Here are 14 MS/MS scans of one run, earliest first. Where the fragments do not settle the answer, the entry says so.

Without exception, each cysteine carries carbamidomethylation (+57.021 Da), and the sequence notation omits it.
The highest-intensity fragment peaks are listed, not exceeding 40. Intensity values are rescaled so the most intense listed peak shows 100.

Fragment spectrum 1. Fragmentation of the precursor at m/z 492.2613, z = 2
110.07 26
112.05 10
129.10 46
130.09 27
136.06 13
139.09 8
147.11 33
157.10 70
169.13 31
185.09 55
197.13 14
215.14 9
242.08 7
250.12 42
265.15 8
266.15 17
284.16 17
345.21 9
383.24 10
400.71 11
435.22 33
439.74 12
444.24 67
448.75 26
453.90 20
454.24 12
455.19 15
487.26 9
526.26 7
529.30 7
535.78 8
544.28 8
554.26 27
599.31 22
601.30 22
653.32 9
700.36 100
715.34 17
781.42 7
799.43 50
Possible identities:
1. SPVTSEHVK: 0.99
Assigned peaks: 700.36 is y6+ | 157.10 is a2+ | 185.09 is b2+ | 799.43 is y7+ | 129.10 is y1-H2O+ | 147.11 is y1+ | 169.13 is internal PV-CO | 130.09 is y1-NH3+ | 448.75 is y8++ | 110.07 is imm H | 599.31 is y5+ | 266.15 is b3-H2O+ | 284.16 is b3+ | 455.19 is internal TSEH | 197.13 is internal PV | 439.74 is y8-H2O++ | 383.24 is y3+ | 781.42 is y7-H2O+

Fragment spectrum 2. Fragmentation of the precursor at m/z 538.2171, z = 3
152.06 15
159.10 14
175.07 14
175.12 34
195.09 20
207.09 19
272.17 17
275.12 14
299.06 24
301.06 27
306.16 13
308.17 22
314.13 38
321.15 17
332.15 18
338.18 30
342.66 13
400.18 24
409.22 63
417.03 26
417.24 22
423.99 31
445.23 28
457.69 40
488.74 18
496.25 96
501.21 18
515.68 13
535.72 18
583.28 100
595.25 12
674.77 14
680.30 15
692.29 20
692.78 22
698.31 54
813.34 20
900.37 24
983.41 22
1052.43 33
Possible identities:
1. IGHHST(ph)SDDSSAYR: 0.40
2. IGHHS(ph)TSDDSSAYR: 0.40
3. IGHHSTS(ph)DDSSAYR: 0.15
Assigned peaks under the best match: 583.28 is y5+ | 496.25 is y4+ | 409.22 is y3+ | 698.31 is y6+ | 175.12 is y1+ | 338.18 is y2+ | 445.23 is b4+ | 900.37 is y8+ | 983.41 is y9-H3PO4+ | 417.24 is a4+ | 308.17 is b3+ | 195.09 is internal GH | 813.34 is y7+ | 332.15 is internal GHH | 535.72 is y10-H3PO4++ | 321.15 is y2-NH3+ | 680.30 is y6-H2O+ | 175.07 is internal SS | 275.12 is internal HH | 515.68 is b9++

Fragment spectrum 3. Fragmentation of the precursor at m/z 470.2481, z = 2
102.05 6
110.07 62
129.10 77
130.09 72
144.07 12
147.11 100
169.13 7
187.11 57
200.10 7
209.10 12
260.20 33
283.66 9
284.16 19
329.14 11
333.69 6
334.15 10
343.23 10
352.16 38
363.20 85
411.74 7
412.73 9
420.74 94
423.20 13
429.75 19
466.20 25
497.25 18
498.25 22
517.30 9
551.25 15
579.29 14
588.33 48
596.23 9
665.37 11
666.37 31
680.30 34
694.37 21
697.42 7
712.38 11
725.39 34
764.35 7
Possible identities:
1. DVHAQELK: 0.99
Assigned peaks: 147.11 is y1+ | 363.20 is y6++ | 129.10 is y1-H2O+ | 130.09 is y1-NH3+ | 110.07 is imm H | 187.11 is a2+ | 588.33 is y5+ | 352.16 is b3+ | 725.39 is y6+ | 680.30 is b6+ | 260.20 is y2+ | 466.20 is internal HAQE | 551.25 is b5+ | 423.20 is b4+ | 209.10 is internal HA | 329.14 is internal AQE | 334.15 is b3-H2O+ | 412.73 is y7++ | 517.30 is y4+ | 200.10 is internal AQ | 102.05 is imm E

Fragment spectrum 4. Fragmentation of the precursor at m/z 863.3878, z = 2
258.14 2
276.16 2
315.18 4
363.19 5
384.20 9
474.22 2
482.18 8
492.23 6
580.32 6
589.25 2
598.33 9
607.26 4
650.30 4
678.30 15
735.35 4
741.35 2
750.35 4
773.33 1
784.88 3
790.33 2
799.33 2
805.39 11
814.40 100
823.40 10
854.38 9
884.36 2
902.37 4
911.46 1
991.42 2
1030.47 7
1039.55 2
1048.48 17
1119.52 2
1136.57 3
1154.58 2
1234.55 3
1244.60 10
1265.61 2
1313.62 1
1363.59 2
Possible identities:
1. SARS(ph)PVPSEKDESEK: 0.99
Assigned peaks: 814.40 is parent-H3PO4++ | 1048.48 is y9+ | 678.30 is b6+ | 1244.60 is y11+ | 384.20 is b4-H3PO4+ | 854.38 is parent-H2O++ | 482.18 is b4+ | 1030.47 is y9-H2O+ | 492.23 is y4+ | 580.32 is b6-H3PO4+ | 363.19 is y3+ | 607.26 is y5+ | 315.18 is b3+ | 650.30 is a6+ | 735.35 is y6+ | 1136.57 is b11-H3PO4+ | 1234.55 is b11+ | 474.22 is y4-H2O+ | 790.33 is b14++ | 741.35 is b14-H3PO4++ | 991.42 is b9+ | 1119.52 is b10+ | 1363.59 is b12+ | 1265.61 is b12-H3PO4+ | 589.25 is y5-H2O+ | 276.16 is y2+ | 258.14 is y2-H2O+ | 1313.62 is y12-H3PO4+

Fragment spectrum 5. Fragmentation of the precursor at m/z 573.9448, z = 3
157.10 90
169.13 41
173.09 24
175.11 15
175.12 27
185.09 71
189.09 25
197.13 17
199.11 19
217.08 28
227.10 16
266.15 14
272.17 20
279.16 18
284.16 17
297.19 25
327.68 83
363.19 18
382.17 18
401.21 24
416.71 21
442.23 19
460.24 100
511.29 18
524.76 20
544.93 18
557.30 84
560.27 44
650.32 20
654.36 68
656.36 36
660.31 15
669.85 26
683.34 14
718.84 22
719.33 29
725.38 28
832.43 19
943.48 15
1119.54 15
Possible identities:
1. SPVTSEPAKS(ph)PVPSEK: 0.90
Assigned peaks: 460.24 is y4+ | 157.10 is a2+ | 185.09 is b2+ | 560.27 is y10++ | 169.13 is internal PV-CO | 656.36 is y6+ | 725.38 is y7-H3PO4+ | 217.08 is internal SE | 669.85 is y13-H3PO4++ | 189.09 is internal TS | 297.19 is internal PAK | 173.09 is y3-H2O++ | 718.84 is y13++ | 199.11 is internal EP-CO | 442.23 is y4-H2O+ | 511.29 is y10-H3PO4++ | 544.93 is y15+++ | 363.19 is y3+ | 197.13 is internal PV | 284.16 is b3+ | 227.10 is internal EP | 660.31 is internal PAKS(ph)PV | 1119.54 is y10+ | 266.15 is b3-H2O+

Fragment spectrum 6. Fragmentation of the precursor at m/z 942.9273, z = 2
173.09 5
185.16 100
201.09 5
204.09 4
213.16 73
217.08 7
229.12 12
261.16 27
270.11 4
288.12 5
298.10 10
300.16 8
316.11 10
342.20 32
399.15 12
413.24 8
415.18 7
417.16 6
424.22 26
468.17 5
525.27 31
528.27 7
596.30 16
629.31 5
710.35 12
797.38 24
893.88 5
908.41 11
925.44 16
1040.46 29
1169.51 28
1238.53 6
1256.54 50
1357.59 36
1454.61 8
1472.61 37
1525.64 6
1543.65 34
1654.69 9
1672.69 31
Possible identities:
1. IVEADTSEDQSNATYNK: 0.99
Assigned peaks: 185.16 is a2+ | 213.16 is b2+ | 1256.54 is y11+ | 1472.61 is y13+ | 1357.59 is y12+ | 1543.65 is y14+ | 342.20 is b3+ | 525.27 is y4+ | 1672.69 is y15+ | 1040.46 is y9+ | 1169.51 is y10+ | 261.16 is y2+ | 424.22 is y3+ | 797.38 is y7+ | 925.44 is y8+ | 596.30 is y5+ | 710.35 is y6+ | 229.12 is internal VE | 908.41 is y8-NH3+ | 316.11 is internal EAD | 298.10 is internal EAD-H2O | 1654.69 is y15-H2O+ | 300.16 is internal VEA | 1454.61 is y13-H2O+ | 413.24 is b4+ | 415.18 is internal VEAD | 217.08 is internal DT | 528.27 is b5+ | 417.16 is internal EADT | 1525.64 is y14-H2O+ | 1238.53 is y11-H2O+ | 288.12 is internal ADT | 201.09 is internal EA | 629.31 is b6+ | 173.09 is internal AT | 270.11 is internal ADT-H2O

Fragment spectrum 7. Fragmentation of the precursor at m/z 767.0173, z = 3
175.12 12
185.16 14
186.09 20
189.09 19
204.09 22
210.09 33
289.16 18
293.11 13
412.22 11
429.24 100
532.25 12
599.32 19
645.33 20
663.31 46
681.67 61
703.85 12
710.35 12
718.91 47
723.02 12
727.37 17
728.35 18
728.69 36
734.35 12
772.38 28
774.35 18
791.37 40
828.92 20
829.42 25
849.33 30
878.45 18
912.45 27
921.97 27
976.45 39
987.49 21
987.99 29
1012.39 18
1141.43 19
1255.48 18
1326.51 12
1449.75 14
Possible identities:
1. AS(ph)SMSVLHTSSKDDKLNENR: 0.55
2. ASS(ph)MSVLHTSSKDDKLNENR: 0.40
Assigned peaks under the best match: 987.99 is y17++ M+1 | 772.38 is y13++ | 921.97 is y16++ | 829.42 is y14++ M+1 | 987.49 is y17++ | 645.33 is y5+ | 828.92 is y14++ | 878.45 is y15++ | 289.16 is y2+ | 175.12 is y1+ | 734.35 is parent-H3PO4+++ | 703.85 is y12++ | 532.25 is y4+

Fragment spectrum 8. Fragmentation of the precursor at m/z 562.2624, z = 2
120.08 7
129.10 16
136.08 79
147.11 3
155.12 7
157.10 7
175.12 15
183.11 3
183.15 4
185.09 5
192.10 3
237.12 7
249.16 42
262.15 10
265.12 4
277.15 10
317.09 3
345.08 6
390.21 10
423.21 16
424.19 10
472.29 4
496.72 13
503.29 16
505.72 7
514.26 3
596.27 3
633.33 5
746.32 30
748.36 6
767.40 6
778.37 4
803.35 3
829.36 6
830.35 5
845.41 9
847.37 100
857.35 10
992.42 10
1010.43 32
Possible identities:
1. LYTY(ph)IQSR: 0.99
Assigned peaks: 847.37 is y6+ | 136.08 is imm Y | 249.16 is a2+ | 1010.43 is y7+ | 746.32 is y5+ | 503.29 is y4+ | 175.12 is y1+ | 496.72 is y7-H2O++ | 277.15 is b2+ | 424.19 is y6++ | 390.21 is y3+ | 992.42 is y7-H2O+ | 262.15 is y2+ | 505.72 is y7++ | 237.12 is internal YT-CO | 345.08 is internal TY(ph) | 829.36 is y6-H2O+ | 830.35 is y6-NH3+ | 265.12 is internal YT | 317.09 is internal TY(ph)-CO

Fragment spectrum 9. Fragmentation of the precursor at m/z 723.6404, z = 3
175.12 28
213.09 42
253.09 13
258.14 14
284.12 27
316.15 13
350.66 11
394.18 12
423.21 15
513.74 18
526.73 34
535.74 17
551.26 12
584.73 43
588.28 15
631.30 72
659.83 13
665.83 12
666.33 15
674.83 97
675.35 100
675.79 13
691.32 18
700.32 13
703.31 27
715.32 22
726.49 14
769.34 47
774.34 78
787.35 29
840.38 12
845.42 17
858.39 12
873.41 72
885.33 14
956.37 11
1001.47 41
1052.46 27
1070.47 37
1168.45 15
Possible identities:
1. SSYIHDAVQPDASS(ph)PCQAR: 0.98
Assigned peaks: 774.34 is b7+ | 873.41 is b8+ | 631.30 is y5+ | 584.73 is y10++ | 213.09 is internal PD | 1001.47 is b9+ | 1070.47 is y10-H3PO4+ | 787.35 is y7-H3PO4+ | 175.12 is y1+ | 284.12 is internal PDA | 703.31 is b6+ | 535.74 is y10-H3PO4++ | 845.42 is a8+ | 588.28 is b5+ | 1168.45 is y10+ | 885.33 is y7+ | 253.09 is internal HD | 700.32 is y6-H3PO4+ | 316.15 is y5++ | 394.18 is y7-H3PO4++ | 858.39 is y8-H3PO4+ | 350.66 is y6-H3PO4++ | 956.37 is y8+

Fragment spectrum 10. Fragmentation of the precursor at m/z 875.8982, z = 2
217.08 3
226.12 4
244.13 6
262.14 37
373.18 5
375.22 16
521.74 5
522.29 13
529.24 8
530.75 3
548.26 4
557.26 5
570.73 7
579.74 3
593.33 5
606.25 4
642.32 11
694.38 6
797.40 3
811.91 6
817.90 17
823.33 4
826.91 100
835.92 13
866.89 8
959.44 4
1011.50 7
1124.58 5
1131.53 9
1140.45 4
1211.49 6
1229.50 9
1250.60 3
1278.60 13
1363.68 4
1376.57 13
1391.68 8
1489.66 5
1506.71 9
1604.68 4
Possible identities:
1. SERSS(ph)ITSETAFIDK: 0.55
2. SERS(ph)SITSETAFIDK: 0.40
Assigned peaks under the best match: 826.91 is parent-H3PO4++ | 262.14 is y2+ | 375.22 is y3+ | 1278.60 is b12-H3PO4+ | 1376.57 is b12+ | 522.29 is y4+ | 642.32 is b6-H3PO4+ | 1131.53 is b11-H3PO4+ | 1229.50 is b11+ | 1506.71 is b14-H3PO4+ | 1391.68 is b13-H3PO4+ | 866.89 is parent-H2O++ | 529.24 is b5-H3PO4+ | 570.73 is b10-H2O++ | 1011.50 is y9+ | 1211.49 is b11-H2O+ | 244.13 is y2-H2O+ | 694.38 is y6+ | 1489.66 is b13+ | 373.18 is b3+ | 1124.58 is y10+ | 593.33 is y5+ | 1604.68 is b14+ | 606.25 is b11-H2O++ | 959.44 is b9-H3PO4+ | 1140.45 is b10-H2O+ | 823.33 is b7-H2O+ | 579.74 is b10++ | 530.75 is b10-H3PO4++ | 217.08 is b2+

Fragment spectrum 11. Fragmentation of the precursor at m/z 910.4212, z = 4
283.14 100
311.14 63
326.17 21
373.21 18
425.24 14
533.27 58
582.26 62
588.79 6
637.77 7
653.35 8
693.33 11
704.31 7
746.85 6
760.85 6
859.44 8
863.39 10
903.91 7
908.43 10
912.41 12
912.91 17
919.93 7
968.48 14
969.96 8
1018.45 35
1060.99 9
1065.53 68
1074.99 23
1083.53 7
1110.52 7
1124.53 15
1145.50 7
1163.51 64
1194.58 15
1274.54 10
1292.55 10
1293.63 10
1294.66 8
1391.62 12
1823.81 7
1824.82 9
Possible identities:
1. FYIDESEEKEHLMTAPDIVVEPPSERGS(ph)PEK: 0.75
2. FYIDESEEKEHLMTAPDIVVEPPS(ph)ERGSPEK: 0.15
Assigned peaks under the best match: 283.14 is a2+ | 1065.53 is y10-H3PO4+ | 1163.51 is y10+ | 311.14 is b2+ | 582.26 is y10++ | 533.27 is y10-H3PO4++ | 1018.45 is b17++ | 1074.99 is b18++ | 326.17 is internal PDI | 373.21 is y3+ | 912.91 is b15++ M+1 | 1194.58 is y11-H3PO4+ | 1124.53 is b19++ | 425.24 is internal PDIV | 968.48 is y9-H3PO4+ | 912.41 is b15++ | 1391.62 is y12+ | 1292.55 is y11+ | 1274.54 is y11-H2O+ | 1293.63 is y12-H3PO4+ | 908.43 is y16++ | 1824.82 is b15+ M+1 | 859.44 is y16-H3PO4++ | 653.35 is internal PDIVVE | 704.31 is b11++ | 1145.50 is y10-H2O+ | 637.77 is y11-H2O++ | 1823.81 is b15+ | 760.85 is b12++

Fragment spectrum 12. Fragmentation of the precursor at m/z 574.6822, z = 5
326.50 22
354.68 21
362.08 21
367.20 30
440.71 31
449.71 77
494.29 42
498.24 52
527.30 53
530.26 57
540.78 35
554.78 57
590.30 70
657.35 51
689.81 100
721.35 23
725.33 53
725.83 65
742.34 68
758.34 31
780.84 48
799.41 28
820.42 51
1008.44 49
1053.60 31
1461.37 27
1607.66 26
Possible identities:
1. HKPCLFDPLALQAPCLHEPDYGYK: 0.90
Assigned peaks: 689.81 is y11++ | 449.71 is b7++ | 590.30 is b10++ | 742.34 is y6+ | 725.83 is y12++ M+1 | 554.78 is b9++ | 530.26 is y4+ | 725.33 is y12++ | 498.24 is b8++ | 1008.44 is y8+ | 780.84 is y13-NH3++ | 440.71 is b7-H2O++ | 367.20 is y3+

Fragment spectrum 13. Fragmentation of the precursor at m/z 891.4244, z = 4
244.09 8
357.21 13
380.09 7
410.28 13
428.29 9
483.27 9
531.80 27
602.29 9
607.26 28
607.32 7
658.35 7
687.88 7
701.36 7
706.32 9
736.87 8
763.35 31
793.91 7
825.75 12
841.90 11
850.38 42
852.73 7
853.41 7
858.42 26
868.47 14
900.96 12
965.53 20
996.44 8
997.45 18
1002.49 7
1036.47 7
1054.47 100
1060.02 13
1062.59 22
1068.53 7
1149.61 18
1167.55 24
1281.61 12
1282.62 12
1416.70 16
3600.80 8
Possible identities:
1. KLPAS(ph)TSKPAGFTAALNTMADQNLGFSGVSDEEK: 0.30
2. KLPASTS(ph)KPAGFTAALNTMADQNLGFSGVSDEEK: 0.25
3. KLPASTSKPAGFTAALNT(ph)MADQNLGFSGVSDEEK: 0.15
4. KLPAST(ph)SKPAGFTAALNTMADQNLGFSGVSDEEK: 0.10
5. another sequence or form: 0.20
Assigned peaks under the best match: 1054.47 is y10+ | 850.38 is y8+ | 763.35 is y7+ | 607.26 is y5+ | 1167.55 is y11+ | 997.45 is y9+ | 357.21 is internal TAAL | 410.28 is b4+ | 706.32 is y6+ | 244.09 is internal DQ | 1036.47 is y10-H2O+

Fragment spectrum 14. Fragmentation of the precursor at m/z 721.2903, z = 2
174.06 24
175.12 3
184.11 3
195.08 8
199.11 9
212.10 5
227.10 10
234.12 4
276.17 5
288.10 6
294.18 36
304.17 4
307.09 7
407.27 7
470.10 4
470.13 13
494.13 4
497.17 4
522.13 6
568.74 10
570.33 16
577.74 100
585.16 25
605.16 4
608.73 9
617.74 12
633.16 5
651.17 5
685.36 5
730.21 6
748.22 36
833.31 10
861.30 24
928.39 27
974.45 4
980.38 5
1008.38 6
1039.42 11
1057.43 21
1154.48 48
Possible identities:
1. (ac)-MNPEY(ph)DYLFK: 0.99
Assigned peaks: 577.74 is y8++ | 1154.48 is y8+ | 294.18 is y2+ | 748.22 is internal PEY(ph)DY | 928.39 is y6+ | 585.16 is internal PEY(ph)D | 861.30 is internal PEY(ph)DYL | 174.06 is b1+ | 1057.43 is y7+ | 570.33 is y4+ | 470.13 is internal PEY(ph) | 1039.42 is y7-H2O+ | 227.10 is internal PE | 568.74 is y8-H2O++ | 199.11 is internal PE-CO | 407.27 is y3+ | 522.13 is internal Y(ph)DY | 288.10 is b2+ | 651.17 is internal EY(ph)DY | 685.36 is y5+ | 276.17 is y2-H2O+ | 212.10 is internal NP | 497.17 is b4-NH3+ | 184.11 is internal NP-CO

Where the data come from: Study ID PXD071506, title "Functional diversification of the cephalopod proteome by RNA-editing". Species listed for the study: Homo sapiens and Doryteuthis pealeii. Proteins were digested with trypsin. Instrument = Orbitrap Exploris 480; fragmentation = HCD.